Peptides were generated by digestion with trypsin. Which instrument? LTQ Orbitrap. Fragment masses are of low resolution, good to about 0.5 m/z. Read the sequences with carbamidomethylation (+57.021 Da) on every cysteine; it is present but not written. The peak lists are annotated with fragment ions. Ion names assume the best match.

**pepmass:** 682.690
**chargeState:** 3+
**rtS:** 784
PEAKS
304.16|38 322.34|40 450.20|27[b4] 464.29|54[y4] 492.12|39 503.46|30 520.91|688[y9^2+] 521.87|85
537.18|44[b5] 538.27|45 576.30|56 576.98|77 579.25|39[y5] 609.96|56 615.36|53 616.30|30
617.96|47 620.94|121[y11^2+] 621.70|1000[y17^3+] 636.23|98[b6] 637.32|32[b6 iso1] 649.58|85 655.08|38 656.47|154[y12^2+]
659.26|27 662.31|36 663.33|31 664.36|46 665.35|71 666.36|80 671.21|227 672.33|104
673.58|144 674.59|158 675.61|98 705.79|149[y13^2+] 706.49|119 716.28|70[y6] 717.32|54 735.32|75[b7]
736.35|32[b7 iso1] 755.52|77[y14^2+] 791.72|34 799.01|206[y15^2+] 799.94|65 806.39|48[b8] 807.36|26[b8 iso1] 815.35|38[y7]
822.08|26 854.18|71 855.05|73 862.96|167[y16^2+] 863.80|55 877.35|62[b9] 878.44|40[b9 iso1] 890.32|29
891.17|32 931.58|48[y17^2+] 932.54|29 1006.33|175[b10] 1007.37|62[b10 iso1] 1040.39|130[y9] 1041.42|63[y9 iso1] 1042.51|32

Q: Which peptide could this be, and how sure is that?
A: {"ALHQSVVAAEPQVHDAFAR": "firm"}

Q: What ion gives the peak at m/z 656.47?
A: The ion at m/z 656.47 is y12^2+, corresponding to the last 12 residues (AAEPQVHDAFAR), charge 2+.